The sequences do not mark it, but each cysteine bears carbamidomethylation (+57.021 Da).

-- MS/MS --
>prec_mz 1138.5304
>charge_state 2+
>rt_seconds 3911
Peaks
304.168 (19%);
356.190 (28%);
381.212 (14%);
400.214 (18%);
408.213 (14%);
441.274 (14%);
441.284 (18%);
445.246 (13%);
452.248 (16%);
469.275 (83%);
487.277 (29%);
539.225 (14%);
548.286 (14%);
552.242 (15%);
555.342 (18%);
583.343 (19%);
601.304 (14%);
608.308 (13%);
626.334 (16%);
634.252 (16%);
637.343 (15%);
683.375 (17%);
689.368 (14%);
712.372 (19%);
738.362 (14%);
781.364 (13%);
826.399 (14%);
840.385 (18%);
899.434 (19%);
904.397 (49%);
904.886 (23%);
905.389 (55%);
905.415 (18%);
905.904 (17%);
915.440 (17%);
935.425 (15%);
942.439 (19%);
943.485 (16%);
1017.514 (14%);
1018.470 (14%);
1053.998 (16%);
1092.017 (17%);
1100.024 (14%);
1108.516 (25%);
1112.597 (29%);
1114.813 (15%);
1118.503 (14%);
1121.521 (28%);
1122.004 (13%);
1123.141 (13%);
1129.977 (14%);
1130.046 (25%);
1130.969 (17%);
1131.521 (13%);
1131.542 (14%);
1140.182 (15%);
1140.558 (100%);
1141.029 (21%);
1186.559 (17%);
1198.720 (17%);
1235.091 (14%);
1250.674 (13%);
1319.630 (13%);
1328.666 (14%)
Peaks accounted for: 904.40 (y(14)^2), 356.19 (b(4)), 469.28 (b(5)), 943.49 (b(9)), 452.25 (b(5)-NH3), 712.37 (b(7)-NH3), 826.40 (b(8)-H2O), 441.28 (a(5))
Candidate peptides:
* VAANIPYDVQYTDIDYMER (prob. 25%)
Observed mass: 2275.046 Da

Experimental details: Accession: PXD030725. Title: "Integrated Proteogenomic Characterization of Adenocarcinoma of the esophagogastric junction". The sample material stems from Homo sapiens. The sample: material: esophagogastric junction tissue. For digestion, trypsin was used. MS instrument: autoflex.